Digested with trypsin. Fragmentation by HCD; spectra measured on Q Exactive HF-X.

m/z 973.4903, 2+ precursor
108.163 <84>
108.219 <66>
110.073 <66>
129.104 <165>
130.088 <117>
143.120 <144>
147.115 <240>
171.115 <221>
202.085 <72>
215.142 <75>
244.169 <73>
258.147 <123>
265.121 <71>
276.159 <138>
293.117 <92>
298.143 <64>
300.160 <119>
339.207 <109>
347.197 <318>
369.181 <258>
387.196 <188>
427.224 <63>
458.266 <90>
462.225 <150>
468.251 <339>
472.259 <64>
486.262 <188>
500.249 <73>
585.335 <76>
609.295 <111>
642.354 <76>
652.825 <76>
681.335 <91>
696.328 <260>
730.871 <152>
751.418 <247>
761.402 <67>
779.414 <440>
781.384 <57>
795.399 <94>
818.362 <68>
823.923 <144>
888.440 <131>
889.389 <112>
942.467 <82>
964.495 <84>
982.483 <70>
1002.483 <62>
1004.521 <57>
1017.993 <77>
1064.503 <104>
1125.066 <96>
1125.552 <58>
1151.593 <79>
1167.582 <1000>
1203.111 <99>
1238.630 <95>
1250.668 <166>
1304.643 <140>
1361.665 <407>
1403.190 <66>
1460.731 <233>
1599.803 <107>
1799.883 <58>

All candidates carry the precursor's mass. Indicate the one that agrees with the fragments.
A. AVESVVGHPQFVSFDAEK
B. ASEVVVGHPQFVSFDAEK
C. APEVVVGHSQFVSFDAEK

Choose A, AVESVVGHPQFVSFDAEK.

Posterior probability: 0.90
Peak annotations: 1167.582 y10; 779.414 b8; 1361.665 y12; 468.251 b5-18; 347.197 y3; 696.328 y6; 369.181 b4-18; 751.418 a8; 147.115 y1; 1460.731 y13; 171.115 b2; 486.262 b5; 387.196 b4; 1250.668 b12; 129.104 y1-18; 730.871 y13^2; 462.225 y4; 143.120 a2; 823.923 y15^2; 1304.643 y11; 276.159 y2; 888.440 y16^2; 258.147 y2-18; 300.160 b3; 130.088 y1-17; 609.295 y5; 1599.803 b15; 795.399 y7; 681.335 y12^2; 458.266 a5; 964.495 p-18^2; 942.467 y8; 1151.593 b11; 585.335 b6; 652.825 y11^2; 642.354 b7; 761.402 b8-18; 110.073 imm(H); 472.259 int(PQFV); 1799.883 b17; 1004.521 b10